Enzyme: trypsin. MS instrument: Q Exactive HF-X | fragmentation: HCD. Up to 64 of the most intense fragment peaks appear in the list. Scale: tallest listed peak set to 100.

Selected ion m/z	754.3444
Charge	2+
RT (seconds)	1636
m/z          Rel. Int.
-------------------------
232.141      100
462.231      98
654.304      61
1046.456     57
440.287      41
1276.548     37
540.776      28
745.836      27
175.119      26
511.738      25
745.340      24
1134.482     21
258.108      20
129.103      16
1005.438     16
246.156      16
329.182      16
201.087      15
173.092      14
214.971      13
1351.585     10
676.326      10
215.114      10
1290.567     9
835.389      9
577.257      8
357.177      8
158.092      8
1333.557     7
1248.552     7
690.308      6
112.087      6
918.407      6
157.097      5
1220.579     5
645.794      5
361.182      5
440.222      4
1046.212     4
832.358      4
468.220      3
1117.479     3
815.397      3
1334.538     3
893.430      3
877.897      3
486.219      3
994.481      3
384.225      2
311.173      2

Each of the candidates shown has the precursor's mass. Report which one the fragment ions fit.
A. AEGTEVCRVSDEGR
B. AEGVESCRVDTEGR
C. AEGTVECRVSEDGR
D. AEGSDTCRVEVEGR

Option B, AEGVESCRVDTEGR. The b and y ions that match come to 8 for A, 17 for B, 7 for C and 8 for D.

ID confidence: very strong, 99%
Ion assignments: immonium R-NH3 (112.09), internal-GV-CO (129.10), internal-GV (157.10), y1-NH3 (158.09), a2 (173.09), y1 (175.12), b2 (201.09), y2-NH3 (215.11), y2 (232.14), b3 (258.11), a4 (329.18), b4 (357.18), y3 (361.18), y4 (462.23), y8(2+) (468.22), b5 (486.22), y9(2+) (511.74), y5 (577.26), y12-NH3(2+) (645.79), y12(2+) (654.30), y6 (676.33), prec-H2O(2+) (745.34), prec-NH3(2+) (745.84), y7-NH3 (815.40), b8 (832.36), y8-NH3 (918.41), y9-NH3 (1005.44), b10 (1046.46), y10-NH3 (1134.48), a12 (1248.55), b12 (1276.55), y12-NH3 (1290.57), b13 (1333.56)